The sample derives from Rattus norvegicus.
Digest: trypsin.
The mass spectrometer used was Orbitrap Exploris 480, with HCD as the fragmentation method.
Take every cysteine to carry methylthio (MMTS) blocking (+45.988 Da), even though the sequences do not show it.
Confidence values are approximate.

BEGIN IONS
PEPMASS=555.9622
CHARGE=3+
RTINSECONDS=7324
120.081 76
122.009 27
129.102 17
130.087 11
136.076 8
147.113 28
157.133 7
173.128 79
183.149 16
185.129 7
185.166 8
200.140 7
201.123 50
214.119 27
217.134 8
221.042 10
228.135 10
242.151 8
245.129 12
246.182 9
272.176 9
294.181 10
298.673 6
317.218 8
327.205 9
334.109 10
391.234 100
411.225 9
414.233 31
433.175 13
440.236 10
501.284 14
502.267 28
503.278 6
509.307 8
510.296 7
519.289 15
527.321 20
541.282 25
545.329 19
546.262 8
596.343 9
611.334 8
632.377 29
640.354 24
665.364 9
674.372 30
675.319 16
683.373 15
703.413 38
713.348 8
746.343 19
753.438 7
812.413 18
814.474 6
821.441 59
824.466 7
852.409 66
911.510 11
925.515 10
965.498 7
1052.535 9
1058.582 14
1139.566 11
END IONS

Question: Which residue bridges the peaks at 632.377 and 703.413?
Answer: The two peaks differ by 71.036; this matches alanine (A), residue mass 71.037.

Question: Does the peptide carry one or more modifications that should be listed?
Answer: Nope.

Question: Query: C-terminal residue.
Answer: Lysine, i.e. K.

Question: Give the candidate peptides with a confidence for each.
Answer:
  TVVNISSLCALQPFK (99%)

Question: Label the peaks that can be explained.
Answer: F immonium = 120.081, y1-H2O = 129.102, y1-NH3 = 130.087, y1 = 147.113, int. AL-CO = 157.133, a2 = 173.128, int. AL = 185.129, int. NI-CO = 200.140, b2 = 201.123, int. VN = 214.119, int. PF-CO = 217.134, int. CA = 221.042, int. NI = 228.135, int. LQ = 242.151, int. PF = 245.129, y2 = 294.181, int. VNI = 327.205, y3 = 391.234, b4 = 414.233, y4-H2O = 501.284, y4-NH3 = 502.267, b5-H2O = 509.307, b5-NH3 = 510.296, y4 = 519.289, b5 = 527.321, b6-H2O = 596.343, y5 = 632.377, b7-H2O = 683.373, y6 = 703.413, b8 = 814.474, y7 = 852.409, y8 = 965.498, y9 = 1052.535, y10 = 1139.566

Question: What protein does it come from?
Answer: Sepiapterin reductase (Spr, P18297), residues 152 to 166 (shared; other genes: 1).